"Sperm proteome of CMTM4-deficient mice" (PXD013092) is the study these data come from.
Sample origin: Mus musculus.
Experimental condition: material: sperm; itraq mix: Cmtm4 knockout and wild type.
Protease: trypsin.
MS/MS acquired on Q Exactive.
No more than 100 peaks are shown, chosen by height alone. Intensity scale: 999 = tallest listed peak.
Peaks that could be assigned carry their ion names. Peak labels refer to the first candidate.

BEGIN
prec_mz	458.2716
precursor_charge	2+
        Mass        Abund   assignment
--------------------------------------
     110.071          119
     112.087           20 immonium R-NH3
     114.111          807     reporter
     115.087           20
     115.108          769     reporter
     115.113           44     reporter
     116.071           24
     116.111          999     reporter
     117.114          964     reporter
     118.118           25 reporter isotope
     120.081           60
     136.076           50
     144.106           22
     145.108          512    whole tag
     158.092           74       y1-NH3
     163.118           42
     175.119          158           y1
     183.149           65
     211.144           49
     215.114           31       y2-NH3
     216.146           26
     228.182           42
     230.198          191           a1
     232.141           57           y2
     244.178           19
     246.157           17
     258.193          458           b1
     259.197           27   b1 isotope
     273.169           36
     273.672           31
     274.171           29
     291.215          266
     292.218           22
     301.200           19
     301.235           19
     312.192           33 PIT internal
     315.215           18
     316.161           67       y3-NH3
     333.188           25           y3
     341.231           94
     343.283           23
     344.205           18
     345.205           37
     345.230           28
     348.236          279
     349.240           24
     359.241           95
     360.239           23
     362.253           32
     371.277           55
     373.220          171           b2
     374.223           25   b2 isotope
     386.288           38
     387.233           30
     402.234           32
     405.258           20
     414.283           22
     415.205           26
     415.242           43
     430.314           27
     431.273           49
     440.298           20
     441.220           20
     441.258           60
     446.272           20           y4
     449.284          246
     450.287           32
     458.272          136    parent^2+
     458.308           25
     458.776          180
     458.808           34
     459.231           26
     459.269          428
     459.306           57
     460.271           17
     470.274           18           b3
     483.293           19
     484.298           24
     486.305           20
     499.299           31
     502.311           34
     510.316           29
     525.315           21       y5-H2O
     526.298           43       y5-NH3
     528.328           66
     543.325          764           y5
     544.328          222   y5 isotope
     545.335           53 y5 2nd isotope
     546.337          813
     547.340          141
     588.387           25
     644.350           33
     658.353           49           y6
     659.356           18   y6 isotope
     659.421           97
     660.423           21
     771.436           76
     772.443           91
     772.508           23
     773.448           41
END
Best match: (+144.10)-LDPITGR (99%)
Precursor error: -2.3 ppm
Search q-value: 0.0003
Measured neutral mass: 914.529 Da